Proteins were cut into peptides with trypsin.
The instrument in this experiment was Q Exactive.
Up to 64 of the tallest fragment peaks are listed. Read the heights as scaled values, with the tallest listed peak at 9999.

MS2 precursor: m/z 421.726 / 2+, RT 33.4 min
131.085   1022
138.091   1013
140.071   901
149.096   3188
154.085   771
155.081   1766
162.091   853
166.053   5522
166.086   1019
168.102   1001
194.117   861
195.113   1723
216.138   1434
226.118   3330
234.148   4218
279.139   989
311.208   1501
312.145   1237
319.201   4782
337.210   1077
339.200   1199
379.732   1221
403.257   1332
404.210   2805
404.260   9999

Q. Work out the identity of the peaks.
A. y1 = 166.053 | y2 = 279.139 | b2 = 155.081 | b3 = 226.118 | internal PGAI = 339.200

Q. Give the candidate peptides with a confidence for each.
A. GPAPGAILM(+15.99) - confident, 99%

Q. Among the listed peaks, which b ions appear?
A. b2 and b3.

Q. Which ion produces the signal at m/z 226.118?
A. The signal at m/z 226.118 corresponds to b3, namely the first 3 residues (GPA), charge 1+.